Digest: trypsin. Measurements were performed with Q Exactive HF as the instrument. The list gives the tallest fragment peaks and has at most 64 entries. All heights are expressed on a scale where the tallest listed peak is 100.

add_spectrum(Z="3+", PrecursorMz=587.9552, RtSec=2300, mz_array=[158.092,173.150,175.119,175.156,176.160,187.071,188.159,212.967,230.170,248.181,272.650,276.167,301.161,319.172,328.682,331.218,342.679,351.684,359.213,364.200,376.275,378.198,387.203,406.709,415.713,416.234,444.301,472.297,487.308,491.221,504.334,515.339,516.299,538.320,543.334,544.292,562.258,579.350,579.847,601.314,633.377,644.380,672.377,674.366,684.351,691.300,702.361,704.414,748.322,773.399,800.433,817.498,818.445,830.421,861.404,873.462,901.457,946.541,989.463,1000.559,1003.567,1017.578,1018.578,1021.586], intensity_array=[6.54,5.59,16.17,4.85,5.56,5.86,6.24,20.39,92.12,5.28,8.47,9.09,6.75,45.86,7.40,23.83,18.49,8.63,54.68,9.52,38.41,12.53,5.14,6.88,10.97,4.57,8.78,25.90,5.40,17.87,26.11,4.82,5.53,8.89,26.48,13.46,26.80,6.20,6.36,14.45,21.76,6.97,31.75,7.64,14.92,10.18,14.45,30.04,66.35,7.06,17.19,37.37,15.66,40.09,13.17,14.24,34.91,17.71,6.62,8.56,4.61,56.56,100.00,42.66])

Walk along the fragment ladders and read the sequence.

The precursor appears at m/z 587.9552 with charge 3+; its neutral mass is 1760.844 Da.

Starting from water plus a proton (19.018), the y series reads from the C-terminus:
y1 175.119: +156.101 = R
y3 319.172: +144.053 = tentatively G + S, order unknown
y5 491.221: +172.049 = tentatively D + G, order unknown
y6 562.258: +71.037 = A
y7 691.300: +129.042 = E
y8 748.322: +57.022 = G
y9 861.404: +113.082 = L/I
y? 989.463: +128.059 = tentatively Q, or A + G, order unknown
Taking the last y ion from MH+ leaves 772.39 = an open gap

b series, N-terminal end first, starting from the mass of a proton (1.007):
b1 359.213: +358.206 = E with the terminal +229.16
b2 416.234: +57.021 = G
b3 544.292: +128.058 = Q
b4 601.314: +57.022 = G
b5 702.361: +101.047 = T
b6 773.399: +71.038 = A
b7 830.421: +57.022 = G
b8 901.457: +71.036 = A

Combined: [TMT6plex]-EGQGTAGALGEA<gap 172.049><gap 144.053>R. These steps give only the mass of each gap. Read L as L or I.

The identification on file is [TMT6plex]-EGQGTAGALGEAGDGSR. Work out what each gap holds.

172.049 Da is GD, whose residues add up to 172.048.
144.053 Da is GS, whose residues add up to 144.053.
Peptide mass: 1760.849 Da (calculated).

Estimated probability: 99%
Fragment assignments: {"y1-17": 158.092, "y1": 175.119, "whole tag": 230.170, "y3-18": 301.161, "y3": 319.172, "a1": 331.218, "b1": 359.213, "b2": 416.234, "y5": 491.221, "a3": 516.299, "b3": 544.292, "y6": 562.258, "b4": 601.314, "a5": 674.366, "b5-18": 684.351, "y7": 691.300, "b5": 702.361, "y8": 748.322, "b6": 773.399, "b7": 830.421, "y9": 861.404, "a8": 873.462, "b8": 901.457, "y11": 989.463}